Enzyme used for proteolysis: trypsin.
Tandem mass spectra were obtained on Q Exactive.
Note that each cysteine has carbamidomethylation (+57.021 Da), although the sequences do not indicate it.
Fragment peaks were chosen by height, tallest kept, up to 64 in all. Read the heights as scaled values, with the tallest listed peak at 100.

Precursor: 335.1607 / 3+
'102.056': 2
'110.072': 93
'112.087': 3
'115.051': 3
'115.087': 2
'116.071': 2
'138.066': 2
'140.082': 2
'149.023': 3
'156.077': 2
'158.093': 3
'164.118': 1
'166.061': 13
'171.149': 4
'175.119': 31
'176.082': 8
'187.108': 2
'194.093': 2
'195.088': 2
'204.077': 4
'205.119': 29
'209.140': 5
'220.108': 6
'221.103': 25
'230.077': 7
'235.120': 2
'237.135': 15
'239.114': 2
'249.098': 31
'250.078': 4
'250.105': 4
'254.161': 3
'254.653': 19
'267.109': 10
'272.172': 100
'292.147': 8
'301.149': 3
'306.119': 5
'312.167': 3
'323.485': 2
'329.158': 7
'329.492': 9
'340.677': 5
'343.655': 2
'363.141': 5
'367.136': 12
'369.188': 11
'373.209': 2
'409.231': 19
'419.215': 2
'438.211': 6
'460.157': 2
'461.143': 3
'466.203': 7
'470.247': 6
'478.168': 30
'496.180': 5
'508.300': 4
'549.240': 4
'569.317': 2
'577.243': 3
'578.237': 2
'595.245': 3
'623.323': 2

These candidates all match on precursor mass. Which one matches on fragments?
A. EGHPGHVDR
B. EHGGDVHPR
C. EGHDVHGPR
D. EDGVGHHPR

The answer is B, EHGGDVHPR. Count the b and y ions that match: 3 for A, 13 for B, 3 for C and 5 for D.

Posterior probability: 99%
Annotated peaks:
m/z 102.056: a1
m/z 110.072: immonium H
m/z 112.087: immonium R-NH3
m/z 115.051: internal-GG
m/z 158.093: y1-NH3
m/z 175.119: y1
m/z 195.088: internal-HG
m/z 205.119: y3^2+
m/z 209.140: internal-VH-CO
m/z 230.077: internal-GGD
m/z 235.120: internal-HP
m/z 237.135: internal-VH
m/z 239.114: a2
m/z 249.098: b2-H2O
m/z 254.161: y2-H2O
m/z 254.653: y4^2+
m/z 267.109: b2
m/z 272.172: y2
m/z 292.147: y8^3+
m/z 306.119: b3-H2O
m/z 312.167: y5^2+
m/z 329.158: p-H2O^3+
m/z 340.677: y6^2+
m/z 363.141: b4-H2O
m/z 367.136: internal-HGGD
m/z 369.188: y7^2+
m/z 409.231: y3
m/z 478.168: b5-H2O
m/z 496.180: b5
m/z 508.300: y4
m/z 595.245: b6
m/z 623.323: y5